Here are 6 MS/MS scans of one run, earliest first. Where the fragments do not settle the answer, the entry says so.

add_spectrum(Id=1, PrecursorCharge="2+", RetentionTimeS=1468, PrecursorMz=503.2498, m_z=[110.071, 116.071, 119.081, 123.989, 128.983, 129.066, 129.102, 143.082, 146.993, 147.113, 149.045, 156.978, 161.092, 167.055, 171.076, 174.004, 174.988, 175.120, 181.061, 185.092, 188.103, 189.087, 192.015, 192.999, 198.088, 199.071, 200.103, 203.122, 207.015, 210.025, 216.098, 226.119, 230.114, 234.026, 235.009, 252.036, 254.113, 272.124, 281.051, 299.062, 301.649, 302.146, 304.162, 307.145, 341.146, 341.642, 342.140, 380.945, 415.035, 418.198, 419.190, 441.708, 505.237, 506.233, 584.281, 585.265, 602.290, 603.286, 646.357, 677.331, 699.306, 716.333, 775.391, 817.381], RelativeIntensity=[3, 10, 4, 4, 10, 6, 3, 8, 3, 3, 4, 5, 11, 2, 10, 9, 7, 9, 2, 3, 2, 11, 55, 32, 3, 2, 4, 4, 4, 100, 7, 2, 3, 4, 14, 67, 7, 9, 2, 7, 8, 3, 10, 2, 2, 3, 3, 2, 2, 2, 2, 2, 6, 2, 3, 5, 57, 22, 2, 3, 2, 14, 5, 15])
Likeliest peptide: GAAQIQEC[+57.0215]K as its M+1 isotope, probability 35%
Fragment assignments:
147.113  y1+ +K
307.145  y2+ +C[+57.0215]
677.331  y5+ +IQE
129.066  b2+ +GA
200.103  b3+ +A
129.102  y1-H2O+

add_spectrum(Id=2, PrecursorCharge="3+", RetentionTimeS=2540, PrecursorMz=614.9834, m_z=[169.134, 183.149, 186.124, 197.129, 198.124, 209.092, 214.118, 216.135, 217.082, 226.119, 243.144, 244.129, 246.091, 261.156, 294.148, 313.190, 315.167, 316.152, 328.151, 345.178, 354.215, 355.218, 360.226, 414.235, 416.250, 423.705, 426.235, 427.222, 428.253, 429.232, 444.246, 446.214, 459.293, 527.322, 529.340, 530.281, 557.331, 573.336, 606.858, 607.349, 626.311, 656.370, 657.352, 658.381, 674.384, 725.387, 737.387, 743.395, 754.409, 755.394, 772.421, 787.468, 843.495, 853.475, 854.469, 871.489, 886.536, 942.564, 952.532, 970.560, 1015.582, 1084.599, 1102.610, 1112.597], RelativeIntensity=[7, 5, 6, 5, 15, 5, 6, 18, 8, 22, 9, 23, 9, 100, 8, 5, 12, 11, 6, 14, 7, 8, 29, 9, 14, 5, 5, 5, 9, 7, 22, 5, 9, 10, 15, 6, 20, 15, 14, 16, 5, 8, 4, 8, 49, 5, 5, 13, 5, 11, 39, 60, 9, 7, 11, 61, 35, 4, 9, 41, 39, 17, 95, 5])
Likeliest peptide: unassigned

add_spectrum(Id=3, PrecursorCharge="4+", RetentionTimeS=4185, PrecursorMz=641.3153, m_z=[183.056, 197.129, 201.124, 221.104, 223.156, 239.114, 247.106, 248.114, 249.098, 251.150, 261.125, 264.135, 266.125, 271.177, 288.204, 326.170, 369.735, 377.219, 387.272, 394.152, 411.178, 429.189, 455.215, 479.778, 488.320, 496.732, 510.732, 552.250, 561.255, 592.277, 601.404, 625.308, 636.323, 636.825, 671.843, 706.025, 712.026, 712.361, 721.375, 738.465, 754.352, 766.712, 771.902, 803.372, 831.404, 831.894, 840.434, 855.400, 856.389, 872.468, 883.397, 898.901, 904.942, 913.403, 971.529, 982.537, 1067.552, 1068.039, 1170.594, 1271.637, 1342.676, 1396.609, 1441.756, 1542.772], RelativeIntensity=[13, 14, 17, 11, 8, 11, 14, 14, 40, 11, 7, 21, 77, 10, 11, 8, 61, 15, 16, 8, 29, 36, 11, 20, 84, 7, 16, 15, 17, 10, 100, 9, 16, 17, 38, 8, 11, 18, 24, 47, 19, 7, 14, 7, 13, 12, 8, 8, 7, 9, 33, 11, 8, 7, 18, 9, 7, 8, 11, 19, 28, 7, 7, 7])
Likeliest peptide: HQYPVEEHTVATD[-18.0106]DGYHLTVLR, probability 40%; alternatively HQYPVEEHTVATDD[-18.0106]GYHLTVLR, probability 40%; alternatively HQYPVEEHTVAT[-18.0106]DDGYHLTVLR, probability 5%
Same sequence; the site is what is uncertain.
Fragment assignments (first sequence):
288.204  y2+ +LR
387.272  y3+ +V
488.320  y4+ +T
601.404  y5+ +L
738.465  y6+ +H
369.735  y6++
479.778  y8++ +GY
1170.594  y10+ +D[-18.0106]D
1271.637  y11+ +T
636.323  y11++
1342.676  y12+ +A
671.843  y12++
1441.756  y13+ +V
721.375  y13++
771.902  y14++ +T
840.434  y15++ +H
904.942  y16++ +E
712.026  y19+++ +PVE
266.125  b2+ +HQ
429.189  b3+ +Y
625.308  b5+ +PV
754.352  b6+ +E
883.397  b7+ +E
510.732  b8++ +H
561.255  b9++ +T
271.177  y2-NH3+
248.114  b2-H2O+
249.098  b2-NH3+
411.178  b3-H2O+
552.250  b9-H2O++
855.400  a7+
197.129  int. PV
201.124  int. TV
221.104  int. HT-H2O
223.156  int. HL-CO
239.114  int. HT
251.150  int. HL
261.125  int. YP
326.170  int. PVE
455.215  int. PVEE
592.277  int. PVEEH
636.825  y11++ isotope
712.361  y19+++ isotope

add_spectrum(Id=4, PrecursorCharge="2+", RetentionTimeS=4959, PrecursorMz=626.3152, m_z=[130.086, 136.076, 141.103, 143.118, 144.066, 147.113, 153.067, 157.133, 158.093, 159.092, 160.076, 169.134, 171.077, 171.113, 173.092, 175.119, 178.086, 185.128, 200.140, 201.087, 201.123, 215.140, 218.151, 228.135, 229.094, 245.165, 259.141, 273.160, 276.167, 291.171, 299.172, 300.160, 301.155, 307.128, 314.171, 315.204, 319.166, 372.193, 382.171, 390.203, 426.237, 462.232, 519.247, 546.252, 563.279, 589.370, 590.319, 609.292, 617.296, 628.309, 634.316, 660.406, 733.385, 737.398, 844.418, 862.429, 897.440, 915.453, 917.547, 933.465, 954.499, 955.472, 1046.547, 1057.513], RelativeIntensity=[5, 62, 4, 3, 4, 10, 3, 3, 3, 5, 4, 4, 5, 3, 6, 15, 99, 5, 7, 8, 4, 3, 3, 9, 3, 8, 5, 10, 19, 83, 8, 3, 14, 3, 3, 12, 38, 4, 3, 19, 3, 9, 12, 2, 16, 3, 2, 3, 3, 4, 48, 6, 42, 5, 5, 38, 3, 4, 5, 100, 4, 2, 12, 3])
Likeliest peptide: [+42.0106]-YLAEVATGETR, probability 80%
Fragment assignments:
175.119  y1+ +R
276.167  y2+ +T
462.232  y4+ +GE
563.279  y5+ +T
634.316  y6+ +A
733.385  y7+ +V
862.429  y8+ +E
933.465  y9+ +A
1046.547  y10+ +L
319.166  b2+ +[+42.0106]-YL
390.203  b3+ +A
519.247  b4+ +E
158.093  y1-NH3+
259.141  y2-NH3+
546.252  y5-NH3+
617.296  y6-NH3+
844.418  y8-H2O+
915.453  y9-H2O+
301.155  b2-H2O+
372.193  b3-H2O+
178.086  a1+
291.171  a2+
143.118  int. VA-CO
157.133  int. LA-CO
171.113  int. VA
173.092  int. AT
185.128  int. LA
201.087  int. AE
314.171  int. LAE
136.076  Imm-Y

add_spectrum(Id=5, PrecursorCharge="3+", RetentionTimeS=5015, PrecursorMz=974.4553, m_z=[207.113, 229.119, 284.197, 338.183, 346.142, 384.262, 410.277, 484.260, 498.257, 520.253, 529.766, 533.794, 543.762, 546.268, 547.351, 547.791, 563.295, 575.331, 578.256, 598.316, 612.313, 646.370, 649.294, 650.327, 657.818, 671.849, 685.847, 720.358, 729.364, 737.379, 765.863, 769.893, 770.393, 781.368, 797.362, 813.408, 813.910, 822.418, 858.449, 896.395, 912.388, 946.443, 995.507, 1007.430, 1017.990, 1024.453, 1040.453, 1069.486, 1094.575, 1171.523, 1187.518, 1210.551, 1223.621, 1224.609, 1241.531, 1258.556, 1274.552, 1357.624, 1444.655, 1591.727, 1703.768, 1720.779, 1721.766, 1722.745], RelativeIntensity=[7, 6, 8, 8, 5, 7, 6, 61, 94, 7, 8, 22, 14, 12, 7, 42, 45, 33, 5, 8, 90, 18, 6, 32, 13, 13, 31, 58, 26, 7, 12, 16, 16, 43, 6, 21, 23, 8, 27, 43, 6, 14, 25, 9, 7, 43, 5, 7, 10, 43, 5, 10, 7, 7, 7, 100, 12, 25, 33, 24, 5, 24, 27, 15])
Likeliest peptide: [+43.0058]-AIVMAHAPDH[+15.9949]VEFSVSFQDMSPQYR, probability 25%; alternatively [+43.0058]-AIVMAHAP[+15.9949]DHVEFSVSFQDMSPQYR, probability 5%; alternatively [+43.0058]-AIVM[+15.9949]AHAPDHVEFSVSFQDMSPQYR, probability 5%
Same sequence; the site is what is uncertain.
Fragment assignments (first sequence):
338.183  y2+ +YR
563.295  y4+ +PQ
650.327  y5+ +S
781.368  y6+ +M
896.395  y7+ +D
1024.453  y8+ +Q
1171.523  y9+ +F
1258.556  y10+ +S
1357.624  y11+ +V
1444.655  y12+ +S
1591.727  y13+ +F
1720.779  y14+ +E
737.379  b7+
546.268  y4-NH3+
1007.430  y8-NH3+
1241.531  y10-NH3+

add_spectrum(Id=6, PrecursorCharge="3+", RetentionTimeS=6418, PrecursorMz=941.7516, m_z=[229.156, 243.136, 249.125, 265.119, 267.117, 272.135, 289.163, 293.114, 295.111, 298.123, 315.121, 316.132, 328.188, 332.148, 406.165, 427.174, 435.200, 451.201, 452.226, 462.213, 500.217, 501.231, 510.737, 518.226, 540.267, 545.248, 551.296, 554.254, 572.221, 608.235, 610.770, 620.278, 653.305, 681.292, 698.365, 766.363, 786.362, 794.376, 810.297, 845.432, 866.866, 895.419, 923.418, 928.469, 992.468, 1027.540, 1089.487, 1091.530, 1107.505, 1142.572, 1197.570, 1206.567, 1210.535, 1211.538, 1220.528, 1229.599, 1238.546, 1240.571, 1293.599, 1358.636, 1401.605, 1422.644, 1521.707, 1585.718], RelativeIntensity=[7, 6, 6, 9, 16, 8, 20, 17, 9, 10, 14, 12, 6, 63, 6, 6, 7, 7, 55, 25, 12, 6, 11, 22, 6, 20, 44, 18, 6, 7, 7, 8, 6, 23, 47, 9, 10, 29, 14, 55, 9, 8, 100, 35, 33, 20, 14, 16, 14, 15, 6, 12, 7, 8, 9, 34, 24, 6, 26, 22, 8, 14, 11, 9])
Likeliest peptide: HH[+57.0215]WYLEPSMYESDVM[+15.9949]FFVYNR, probability 40%; alternatively H[+57.0215]HWYLEPSMYESDVM[+15.9949]FFVYNR, probability 30%
Same sequence; the site is what is uncertain.
Fragment assignments (first sequence):
289.163  y2+ +NR
452.226  y3+ +Y
551.296  y4+ +V
698.365  y5+ +F
845.432  y6+ +F
992.468  y7+ +M[+15.9949]
1091.530  y8+ +V
1206.567  y9+ +D
1293.599  y10+ +S
1422.644  y11+ +E
1585.718  y12+ +Y
332.148  b2+ +HH[+57.0215]
518.226  b3+ +W
681.292  b4+ +Y
794.376  b5+ +L
923.418  b6+ +E
462.213  b6++
510.737  b7++ +P
1107.505  b8+ +S
554.254  b8++
1238.546  b9+ +M
1401.605  b10+ +Y
866.866  b13++ +ESD
272.135  y2-NH3+
435.200  y3-NH3+
928.469  y7-CH4SO+
1027.540  y8-CH4SO+
1142.572  y9-CH4SO+
1229.599  y10-CH4SO+
1358.636  y11-CH4SO+
1521.707  y12-CH4SO+
500.217  b3-H2O+
1089.487  b8-H2O+
545.248  b8-H2O++
1220.528  b9-H2O+
610.770  b9-H2O++
895.419  a6+
243.136  int. LE
265.119  int. YE-CO
267.117  int. MY-CO
293.114  int. YE
295.111  int. MY
298.123  int. PSM-H2O
316.132  int. PSM

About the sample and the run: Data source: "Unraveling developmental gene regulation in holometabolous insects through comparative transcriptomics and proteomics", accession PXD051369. organism=Bombyx mori. Experimental condition: material: whole animal; time: egg, freshly laid (white); stage: egg. Protein digestion was performed with trypsin. Setup: Orbitrap Exploris 480, HCD.